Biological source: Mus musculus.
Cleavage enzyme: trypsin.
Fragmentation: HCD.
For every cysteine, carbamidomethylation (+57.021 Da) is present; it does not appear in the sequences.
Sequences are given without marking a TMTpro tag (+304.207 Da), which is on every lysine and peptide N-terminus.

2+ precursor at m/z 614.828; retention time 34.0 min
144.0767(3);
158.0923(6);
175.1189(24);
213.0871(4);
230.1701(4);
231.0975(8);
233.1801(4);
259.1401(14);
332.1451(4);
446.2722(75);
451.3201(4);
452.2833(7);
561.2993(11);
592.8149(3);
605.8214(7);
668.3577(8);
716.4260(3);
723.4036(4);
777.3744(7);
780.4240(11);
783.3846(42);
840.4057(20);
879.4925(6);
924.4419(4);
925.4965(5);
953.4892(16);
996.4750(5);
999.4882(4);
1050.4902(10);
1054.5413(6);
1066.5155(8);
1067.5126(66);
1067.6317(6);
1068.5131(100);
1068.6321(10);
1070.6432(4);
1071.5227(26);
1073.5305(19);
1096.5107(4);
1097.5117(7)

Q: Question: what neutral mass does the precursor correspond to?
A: 1227.641 Da, found by subtracting 1.00728 from the m/z and multiplying the difference by 2.

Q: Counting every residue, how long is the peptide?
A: The peptide has 8 residues.

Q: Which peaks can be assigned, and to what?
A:
m/z 446.2722: y4+
m/z 783.3846: b4+
m/z 175.1189: y1+
m/z 840.4057: b5+
m/z 953.4892: b6+
m/z 259.1401: y2-NH3+
m/z 561.2993: y5+
m/z 668.3577: b3+
m/z 605.8214: parent-H2O++
m/z 452.2833: b1+
m/z 777.3744: y7+
m/z 158.0923: y1-NH3+
m/z 1054.5413: b7+
m/z 925.4965: a6+

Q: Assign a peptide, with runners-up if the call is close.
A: FSEDGITR (99%)

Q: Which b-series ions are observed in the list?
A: b1, b3, b4, b5, b6 and b7.

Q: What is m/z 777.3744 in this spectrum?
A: Identity of m/z 777.3744: y7+ - the last 7 residues (SEDGITR), charge 1+.

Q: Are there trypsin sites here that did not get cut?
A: Zero.